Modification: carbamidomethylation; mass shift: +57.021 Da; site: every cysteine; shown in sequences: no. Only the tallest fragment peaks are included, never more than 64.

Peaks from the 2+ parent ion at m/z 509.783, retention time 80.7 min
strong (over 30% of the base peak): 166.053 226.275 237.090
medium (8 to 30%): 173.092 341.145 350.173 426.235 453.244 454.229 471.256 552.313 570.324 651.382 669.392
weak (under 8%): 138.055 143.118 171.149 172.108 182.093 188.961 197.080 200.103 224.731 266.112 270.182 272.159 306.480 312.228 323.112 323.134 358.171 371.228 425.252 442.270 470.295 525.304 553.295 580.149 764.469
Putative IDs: {"QATGIVVLAM(ox)": "very strong"}
Modifications: oxidation on M10 | Elemental formula: C44H79N11O14S | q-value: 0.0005
Peaks accounted for:
ion	m/z
y1	166.053
y2	237.090
y3	350.173
b2	200.103
b4	358.171
b5	471.256
b6	570.324
b7	669.392
y2-CH4SO	173.092
b2-H2O	182.093
b4-NH3	341.145
b5-H2O	453.244
b5-NH3	454.229
b6-H2O	552.313
b6-NH3	553.295
b7-H2O	651.382
b8-H2O	764.469
a2	172.108
internal GIV	270.182
internal TGI	272.159
internal IVV	312.228
internal TGIV	371.228

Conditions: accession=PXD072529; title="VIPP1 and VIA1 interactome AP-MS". Species listed for the study: Synechocystis sp. PCC 6803 and Chlamydomonas reinhardtii. The proteins were cleaved with trypsin. Method used for fragmentation: HCD.